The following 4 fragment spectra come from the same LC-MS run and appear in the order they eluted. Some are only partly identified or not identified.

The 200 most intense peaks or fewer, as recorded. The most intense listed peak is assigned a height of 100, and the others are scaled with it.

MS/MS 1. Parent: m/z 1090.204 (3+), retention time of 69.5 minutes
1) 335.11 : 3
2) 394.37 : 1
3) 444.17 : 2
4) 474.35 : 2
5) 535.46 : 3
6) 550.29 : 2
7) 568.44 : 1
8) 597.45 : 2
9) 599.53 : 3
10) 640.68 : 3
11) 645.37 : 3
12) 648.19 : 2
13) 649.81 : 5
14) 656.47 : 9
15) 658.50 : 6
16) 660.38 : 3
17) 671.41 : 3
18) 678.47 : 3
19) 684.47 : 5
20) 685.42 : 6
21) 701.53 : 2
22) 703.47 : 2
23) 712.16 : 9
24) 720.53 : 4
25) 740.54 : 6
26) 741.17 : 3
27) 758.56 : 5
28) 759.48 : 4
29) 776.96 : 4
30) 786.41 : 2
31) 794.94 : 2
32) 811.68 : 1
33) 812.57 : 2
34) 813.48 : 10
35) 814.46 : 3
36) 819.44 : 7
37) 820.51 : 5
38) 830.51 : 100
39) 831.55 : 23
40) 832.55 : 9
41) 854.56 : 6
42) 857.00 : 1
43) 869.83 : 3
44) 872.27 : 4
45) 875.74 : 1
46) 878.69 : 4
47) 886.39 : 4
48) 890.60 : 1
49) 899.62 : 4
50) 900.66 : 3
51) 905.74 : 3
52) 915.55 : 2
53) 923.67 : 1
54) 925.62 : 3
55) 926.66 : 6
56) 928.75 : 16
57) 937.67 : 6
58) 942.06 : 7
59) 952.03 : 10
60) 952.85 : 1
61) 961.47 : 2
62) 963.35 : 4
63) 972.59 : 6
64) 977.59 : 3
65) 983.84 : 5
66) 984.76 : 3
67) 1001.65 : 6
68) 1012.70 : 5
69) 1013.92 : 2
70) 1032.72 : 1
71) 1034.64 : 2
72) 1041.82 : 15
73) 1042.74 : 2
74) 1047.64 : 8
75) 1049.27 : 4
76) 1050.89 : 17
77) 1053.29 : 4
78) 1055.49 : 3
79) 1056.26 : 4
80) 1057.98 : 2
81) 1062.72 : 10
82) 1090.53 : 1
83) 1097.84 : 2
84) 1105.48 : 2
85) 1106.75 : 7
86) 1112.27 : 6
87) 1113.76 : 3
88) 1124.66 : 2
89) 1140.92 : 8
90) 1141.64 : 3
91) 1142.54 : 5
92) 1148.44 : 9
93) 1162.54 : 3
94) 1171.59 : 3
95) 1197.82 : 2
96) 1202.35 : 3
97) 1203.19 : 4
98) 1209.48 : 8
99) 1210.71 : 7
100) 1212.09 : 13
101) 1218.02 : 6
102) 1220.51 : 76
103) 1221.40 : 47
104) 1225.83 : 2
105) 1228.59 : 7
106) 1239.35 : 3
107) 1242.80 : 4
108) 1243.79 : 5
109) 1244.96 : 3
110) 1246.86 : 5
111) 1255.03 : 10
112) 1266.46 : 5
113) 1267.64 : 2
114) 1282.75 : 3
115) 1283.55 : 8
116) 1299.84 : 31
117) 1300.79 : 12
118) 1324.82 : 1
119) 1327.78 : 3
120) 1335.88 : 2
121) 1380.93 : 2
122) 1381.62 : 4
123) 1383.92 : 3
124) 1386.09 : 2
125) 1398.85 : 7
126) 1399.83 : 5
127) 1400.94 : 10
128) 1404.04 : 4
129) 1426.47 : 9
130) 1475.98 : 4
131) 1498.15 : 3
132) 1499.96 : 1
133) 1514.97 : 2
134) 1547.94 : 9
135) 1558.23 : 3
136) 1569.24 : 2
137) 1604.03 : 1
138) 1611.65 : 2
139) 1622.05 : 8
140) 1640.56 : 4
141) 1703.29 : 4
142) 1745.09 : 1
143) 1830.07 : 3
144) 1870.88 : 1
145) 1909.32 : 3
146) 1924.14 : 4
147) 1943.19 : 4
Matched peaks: 1242.80 is y11, 1299.84 is y12 +G, 1398.85 is y13 +V, 1943.19 is y19, 1220.51 is y24^2, 658.50 is b6, 830.51 is b8 +GD, 1383.92 is b14, 1212.09 is y24-NH3^2, 1547.94 is y31-H2O^2, 813.48 is b8-NH3, 1041.82 is b10 or b31^3, 814.46 is b8-NH3+i, 831.55 is b8+i, 1300.79 is y12+i, 1399.83 is y13+i
Ranked matches:
1. RAETVTGDPNVGEGFGLAVVGHGTERNENSAK [0.90]
Monoisotopic mass: 3267.5868 Da
Intensity explained: 36%
Bonds covered: 7 of 31

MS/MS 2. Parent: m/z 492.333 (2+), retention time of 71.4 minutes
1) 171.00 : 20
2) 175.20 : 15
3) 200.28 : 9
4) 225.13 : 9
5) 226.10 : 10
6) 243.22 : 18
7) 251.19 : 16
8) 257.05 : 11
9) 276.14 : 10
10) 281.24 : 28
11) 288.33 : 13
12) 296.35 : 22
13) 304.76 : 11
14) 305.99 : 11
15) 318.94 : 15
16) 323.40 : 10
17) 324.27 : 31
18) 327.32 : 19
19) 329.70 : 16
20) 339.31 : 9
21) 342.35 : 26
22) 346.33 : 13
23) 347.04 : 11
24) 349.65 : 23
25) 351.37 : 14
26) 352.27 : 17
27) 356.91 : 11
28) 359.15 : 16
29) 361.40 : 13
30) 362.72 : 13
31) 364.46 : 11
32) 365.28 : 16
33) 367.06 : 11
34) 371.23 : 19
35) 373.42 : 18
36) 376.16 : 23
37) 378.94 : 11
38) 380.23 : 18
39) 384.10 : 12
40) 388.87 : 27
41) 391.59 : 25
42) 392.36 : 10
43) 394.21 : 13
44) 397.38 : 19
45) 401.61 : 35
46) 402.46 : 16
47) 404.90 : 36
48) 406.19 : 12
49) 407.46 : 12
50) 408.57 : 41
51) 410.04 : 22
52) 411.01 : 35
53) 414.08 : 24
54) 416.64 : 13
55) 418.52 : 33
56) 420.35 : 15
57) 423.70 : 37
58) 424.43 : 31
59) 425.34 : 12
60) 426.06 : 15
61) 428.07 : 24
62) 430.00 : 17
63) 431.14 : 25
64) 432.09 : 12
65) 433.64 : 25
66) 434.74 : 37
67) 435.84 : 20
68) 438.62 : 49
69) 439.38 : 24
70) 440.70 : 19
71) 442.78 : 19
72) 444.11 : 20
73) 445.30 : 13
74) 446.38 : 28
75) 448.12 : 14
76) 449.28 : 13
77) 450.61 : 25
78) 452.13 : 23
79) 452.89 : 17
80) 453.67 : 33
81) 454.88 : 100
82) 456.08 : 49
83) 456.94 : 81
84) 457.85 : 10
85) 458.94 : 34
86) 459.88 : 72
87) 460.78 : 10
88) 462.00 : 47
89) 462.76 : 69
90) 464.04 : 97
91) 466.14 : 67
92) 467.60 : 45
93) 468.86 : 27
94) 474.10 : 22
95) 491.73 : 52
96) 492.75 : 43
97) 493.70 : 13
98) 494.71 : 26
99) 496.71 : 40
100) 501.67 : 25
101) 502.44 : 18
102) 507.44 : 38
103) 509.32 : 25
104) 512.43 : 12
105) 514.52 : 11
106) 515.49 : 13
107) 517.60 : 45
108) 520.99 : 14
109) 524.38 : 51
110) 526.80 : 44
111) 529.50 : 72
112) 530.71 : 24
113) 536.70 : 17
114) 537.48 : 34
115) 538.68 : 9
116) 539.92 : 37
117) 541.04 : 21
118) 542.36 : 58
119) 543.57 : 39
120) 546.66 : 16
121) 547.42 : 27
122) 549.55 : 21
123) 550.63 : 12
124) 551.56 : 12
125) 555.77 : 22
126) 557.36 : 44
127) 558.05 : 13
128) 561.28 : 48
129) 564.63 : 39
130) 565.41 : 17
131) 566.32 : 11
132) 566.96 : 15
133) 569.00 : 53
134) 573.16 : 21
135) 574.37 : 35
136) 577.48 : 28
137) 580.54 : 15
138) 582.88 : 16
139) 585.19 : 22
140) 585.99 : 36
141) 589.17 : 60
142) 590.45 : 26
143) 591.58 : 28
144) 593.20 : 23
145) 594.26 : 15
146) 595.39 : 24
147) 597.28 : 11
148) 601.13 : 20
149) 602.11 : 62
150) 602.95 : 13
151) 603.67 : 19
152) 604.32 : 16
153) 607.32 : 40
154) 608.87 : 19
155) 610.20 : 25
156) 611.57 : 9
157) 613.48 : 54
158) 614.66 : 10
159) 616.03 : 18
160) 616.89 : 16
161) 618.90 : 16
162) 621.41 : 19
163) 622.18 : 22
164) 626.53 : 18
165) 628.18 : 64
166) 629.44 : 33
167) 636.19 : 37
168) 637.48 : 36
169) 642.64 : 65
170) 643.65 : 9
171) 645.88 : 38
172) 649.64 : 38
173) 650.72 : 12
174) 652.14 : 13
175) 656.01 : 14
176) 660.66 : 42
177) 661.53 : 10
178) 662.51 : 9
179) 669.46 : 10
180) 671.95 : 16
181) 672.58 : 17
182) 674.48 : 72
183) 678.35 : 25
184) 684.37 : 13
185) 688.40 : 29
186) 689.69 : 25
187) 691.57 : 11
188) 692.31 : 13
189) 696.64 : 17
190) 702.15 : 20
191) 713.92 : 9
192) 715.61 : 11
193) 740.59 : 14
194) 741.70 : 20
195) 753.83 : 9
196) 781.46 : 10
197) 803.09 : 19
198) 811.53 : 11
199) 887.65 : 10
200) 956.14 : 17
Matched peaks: 175.20 is y1 +R, 288.33 is y2 +I, 529.50 is y4 +KI, 642.64 is y5 +I, 741.70 is y6 +V, 243.22 is b2 +EI, 342.35 is b3 +V, 696.64 is b6 +IKI, 324.27 is b3-H2O, 643.65 is y5+i
Ranked matches:
1. EIVIKIIR [0.50]
2. another sequence or form [0.50]

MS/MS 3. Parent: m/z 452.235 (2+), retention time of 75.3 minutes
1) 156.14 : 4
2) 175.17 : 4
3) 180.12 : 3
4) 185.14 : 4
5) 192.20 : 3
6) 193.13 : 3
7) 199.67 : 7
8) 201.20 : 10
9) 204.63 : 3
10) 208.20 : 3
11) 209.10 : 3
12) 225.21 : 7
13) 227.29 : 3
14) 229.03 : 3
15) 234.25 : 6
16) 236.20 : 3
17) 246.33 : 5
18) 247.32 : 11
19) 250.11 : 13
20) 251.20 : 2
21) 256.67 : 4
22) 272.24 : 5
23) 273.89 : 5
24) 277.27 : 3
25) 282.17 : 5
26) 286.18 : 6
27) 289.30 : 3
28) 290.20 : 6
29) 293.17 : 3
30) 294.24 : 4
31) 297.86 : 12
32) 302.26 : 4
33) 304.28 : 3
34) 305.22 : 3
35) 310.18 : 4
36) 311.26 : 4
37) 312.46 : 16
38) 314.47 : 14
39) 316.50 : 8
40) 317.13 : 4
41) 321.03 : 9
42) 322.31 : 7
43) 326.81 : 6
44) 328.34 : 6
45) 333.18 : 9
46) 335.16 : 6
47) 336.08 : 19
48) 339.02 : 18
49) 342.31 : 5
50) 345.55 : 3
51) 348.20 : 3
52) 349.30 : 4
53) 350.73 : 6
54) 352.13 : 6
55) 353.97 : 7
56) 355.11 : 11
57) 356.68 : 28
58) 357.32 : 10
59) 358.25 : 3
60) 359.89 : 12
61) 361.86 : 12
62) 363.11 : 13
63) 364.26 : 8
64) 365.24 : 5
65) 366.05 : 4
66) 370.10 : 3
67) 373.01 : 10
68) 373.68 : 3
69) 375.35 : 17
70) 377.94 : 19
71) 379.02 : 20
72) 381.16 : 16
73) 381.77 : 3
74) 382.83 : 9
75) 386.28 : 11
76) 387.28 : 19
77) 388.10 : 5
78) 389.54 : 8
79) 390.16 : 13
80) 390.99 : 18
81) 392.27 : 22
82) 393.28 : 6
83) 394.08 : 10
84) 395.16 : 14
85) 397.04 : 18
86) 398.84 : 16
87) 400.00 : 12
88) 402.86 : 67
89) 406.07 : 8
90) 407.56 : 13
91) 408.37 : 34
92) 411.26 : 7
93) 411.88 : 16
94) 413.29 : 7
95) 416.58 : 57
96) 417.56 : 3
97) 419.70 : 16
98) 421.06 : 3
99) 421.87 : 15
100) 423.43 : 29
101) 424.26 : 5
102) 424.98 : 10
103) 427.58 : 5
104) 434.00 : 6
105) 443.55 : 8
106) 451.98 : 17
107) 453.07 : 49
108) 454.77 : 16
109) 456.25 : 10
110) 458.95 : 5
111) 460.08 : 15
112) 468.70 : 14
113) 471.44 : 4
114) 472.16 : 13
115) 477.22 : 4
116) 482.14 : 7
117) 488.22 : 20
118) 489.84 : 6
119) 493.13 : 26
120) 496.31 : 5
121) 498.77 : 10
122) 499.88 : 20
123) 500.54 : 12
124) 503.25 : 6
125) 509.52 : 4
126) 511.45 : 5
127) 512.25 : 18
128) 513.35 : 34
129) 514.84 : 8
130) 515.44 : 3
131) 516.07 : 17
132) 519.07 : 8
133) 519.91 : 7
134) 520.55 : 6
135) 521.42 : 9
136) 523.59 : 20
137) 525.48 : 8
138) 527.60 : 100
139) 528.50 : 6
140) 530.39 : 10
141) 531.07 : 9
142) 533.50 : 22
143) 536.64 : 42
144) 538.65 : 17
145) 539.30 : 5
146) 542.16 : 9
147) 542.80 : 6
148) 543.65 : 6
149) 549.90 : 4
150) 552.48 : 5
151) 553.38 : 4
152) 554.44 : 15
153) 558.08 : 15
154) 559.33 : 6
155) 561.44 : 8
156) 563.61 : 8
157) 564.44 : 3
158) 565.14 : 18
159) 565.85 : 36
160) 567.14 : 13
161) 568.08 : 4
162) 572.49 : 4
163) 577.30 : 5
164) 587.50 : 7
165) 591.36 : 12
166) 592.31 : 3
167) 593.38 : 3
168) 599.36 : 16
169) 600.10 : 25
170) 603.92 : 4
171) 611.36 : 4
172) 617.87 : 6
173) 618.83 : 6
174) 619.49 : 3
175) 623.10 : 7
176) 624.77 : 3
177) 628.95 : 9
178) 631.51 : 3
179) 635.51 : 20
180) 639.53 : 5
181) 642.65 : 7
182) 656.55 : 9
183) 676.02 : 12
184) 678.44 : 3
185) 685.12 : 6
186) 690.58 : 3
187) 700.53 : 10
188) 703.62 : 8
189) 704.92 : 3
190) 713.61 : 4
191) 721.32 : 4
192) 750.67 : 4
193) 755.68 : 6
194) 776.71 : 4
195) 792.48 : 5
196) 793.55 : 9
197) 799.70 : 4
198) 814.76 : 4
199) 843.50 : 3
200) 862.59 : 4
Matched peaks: none
Ranked matches: no reliable match

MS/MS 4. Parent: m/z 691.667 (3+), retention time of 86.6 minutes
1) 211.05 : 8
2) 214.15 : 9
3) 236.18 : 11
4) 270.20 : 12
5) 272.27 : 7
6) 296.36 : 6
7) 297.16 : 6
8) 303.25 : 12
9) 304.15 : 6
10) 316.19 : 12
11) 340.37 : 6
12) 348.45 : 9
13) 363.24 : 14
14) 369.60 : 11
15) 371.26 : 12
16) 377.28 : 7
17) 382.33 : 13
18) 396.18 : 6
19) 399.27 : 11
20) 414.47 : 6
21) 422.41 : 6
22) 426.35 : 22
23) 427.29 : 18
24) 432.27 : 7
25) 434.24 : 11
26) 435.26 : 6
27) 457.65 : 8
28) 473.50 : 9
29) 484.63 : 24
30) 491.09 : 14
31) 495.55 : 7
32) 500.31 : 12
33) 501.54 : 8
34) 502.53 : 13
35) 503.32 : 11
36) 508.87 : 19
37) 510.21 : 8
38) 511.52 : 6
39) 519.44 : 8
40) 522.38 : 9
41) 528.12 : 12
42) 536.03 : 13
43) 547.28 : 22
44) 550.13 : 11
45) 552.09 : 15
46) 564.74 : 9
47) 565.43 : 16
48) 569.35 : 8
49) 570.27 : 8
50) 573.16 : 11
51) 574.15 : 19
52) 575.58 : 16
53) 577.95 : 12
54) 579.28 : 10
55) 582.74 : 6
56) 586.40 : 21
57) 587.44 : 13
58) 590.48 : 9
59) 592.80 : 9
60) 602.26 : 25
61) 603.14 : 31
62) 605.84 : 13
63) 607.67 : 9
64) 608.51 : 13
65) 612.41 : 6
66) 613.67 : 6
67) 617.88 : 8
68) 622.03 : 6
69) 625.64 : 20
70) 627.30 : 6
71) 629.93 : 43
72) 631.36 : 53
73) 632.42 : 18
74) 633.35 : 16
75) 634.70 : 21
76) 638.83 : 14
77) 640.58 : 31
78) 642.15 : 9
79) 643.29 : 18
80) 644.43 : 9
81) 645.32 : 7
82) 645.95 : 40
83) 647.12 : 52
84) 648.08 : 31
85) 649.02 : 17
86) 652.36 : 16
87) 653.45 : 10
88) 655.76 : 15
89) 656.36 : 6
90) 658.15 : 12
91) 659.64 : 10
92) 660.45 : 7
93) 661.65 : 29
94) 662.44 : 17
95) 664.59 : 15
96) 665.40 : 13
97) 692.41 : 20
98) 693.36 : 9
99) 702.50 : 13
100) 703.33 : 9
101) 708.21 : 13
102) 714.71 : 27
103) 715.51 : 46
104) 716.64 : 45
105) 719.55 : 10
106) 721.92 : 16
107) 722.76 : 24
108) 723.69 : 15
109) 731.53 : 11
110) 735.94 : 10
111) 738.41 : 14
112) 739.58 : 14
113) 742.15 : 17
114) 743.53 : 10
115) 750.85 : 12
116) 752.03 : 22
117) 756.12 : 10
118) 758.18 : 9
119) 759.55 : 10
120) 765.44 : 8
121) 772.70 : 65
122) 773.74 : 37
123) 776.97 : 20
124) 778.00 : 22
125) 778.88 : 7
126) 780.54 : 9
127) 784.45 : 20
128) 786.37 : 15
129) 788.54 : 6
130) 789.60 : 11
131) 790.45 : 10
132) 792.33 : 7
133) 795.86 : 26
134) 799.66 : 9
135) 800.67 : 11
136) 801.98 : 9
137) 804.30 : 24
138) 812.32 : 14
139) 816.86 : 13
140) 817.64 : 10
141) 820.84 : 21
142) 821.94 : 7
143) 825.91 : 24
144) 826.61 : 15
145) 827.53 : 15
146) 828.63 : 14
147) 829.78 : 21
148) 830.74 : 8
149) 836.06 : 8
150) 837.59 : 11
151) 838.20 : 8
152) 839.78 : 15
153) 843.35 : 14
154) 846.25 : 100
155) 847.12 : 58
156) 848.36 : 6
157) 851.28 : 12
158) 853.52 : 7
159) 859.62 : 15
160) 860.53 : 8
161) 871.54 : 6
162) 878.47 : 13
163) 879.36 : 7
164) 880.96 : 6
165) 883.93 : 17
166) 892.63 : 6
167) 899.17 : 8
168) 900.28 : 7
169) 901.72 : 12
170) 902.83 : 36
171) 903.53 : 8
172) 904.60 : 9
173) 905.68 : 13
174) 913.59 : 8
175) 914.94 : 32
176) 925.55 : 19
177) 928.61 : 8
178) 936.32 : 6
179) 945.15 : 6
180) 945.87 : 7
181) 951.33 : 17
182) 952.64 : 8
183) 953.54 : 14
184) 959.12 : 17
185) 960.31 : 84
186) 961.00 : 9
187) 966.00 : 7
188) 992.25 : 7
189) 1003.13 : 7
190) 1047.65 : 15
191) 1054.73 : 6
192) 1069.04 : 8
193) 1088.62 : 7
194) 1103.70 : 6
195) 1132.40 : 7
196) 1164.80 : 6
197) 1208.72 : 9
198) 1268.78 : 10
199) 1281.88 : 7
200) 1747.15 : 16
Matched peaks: 272.27 is y2 +PR, 631.36 is y5 +PMM, 702.50 is y6 +A, 759.55 is y7 +G, 508.87 is y9^2 +RT, 647.12 is y11^2 +FE, 715.51 is y12^2 +H, 772.70 is y13^2 +N, 846.25 is y14^2 +F, 902.83 is y15^2 +L, 960.31 is y16^2 +D, 640.58 is y16^3, 270.20 is b3 +GPD, 658.15 is b11^2, 721.92 is b13^2 +GA, 836.06 is b15^2 +PM, 627.30 is b6-NH3, 632.42 is y5+i
Ranked matches:
1. GPDLFNHFERTGAPMMPR [0.98]
Monoisotopic mass: 2071.9720 Da
Intensity explained: 20%
Bonds covered: 12 of 17

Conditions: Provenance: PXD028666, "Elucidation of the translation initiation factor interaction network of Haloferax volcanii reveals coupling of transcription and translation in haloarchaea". The analysed material came from Haloferax volcanii. Nickel-chelating Sepharose affinity eluates dialyzed, trypsin digested, C18 desalted; nanoLC on 50 cm C18 column, Orbitrap Velos Pro, data-dependent CID or HCD MS/MS; Proteome Discoverer SEQUEST search. Recorded for this sample: material: cytoplasmic extract, nickel affinity eluate; extract: His6-tag co-affinity isolation, tryptic digest. Protein digestion was performed with trypsin. Run on LTQ Orbitrap Velos, fragmented with CID. Low-resolution MS/MS; allow 0.5 m/z on fragment masses.